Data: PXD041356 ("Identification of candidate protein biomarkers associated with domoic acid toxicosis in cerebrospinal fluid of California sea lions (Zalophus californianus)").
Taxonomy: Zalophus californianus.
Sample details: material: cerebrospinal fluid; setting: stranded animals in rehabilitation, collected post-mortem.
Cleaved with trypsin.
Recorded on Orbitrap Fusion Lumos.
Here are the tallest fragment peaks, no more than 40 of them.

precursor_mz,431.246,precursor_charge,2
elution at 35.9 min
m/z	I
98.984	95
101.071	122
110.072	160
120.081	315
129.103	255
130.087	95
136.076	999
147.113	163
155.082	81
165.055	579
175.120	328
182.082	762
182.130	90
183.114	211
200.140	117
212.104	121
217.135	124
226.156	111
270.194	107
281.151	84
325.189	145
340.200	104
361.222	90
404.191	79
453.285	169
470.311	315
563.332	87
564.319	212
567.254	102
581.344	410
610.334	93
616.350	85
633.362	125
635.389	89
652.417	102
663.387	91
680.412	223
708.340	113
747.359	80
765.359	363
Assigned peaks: 182.082 y1 +Y, 281.151 y2 +V, 226.156 b2 +KP, 340.200 b3 +N, 453.285 b4 +L, 581.344 b5 +Q, 680.412 b6 +V, 563.332 b5-H2O, 564.319 b5-NH3, 663.387 b6-NH3, 652.417 a6, 212.104 int PN, 325.189 int PNL, 101.071 imm. Q, 136.076 imm. Y
Potential peptides:
1. KPNLQVY (secure)
Modifications: none
Calculated monoisotopic mass: 860.4756 Da
Explained intensity: 47%
Bond coverage: 5 of 6
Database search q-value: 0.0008
Species: Zalophus californianus
Precursor neutral mass: 860.477 Da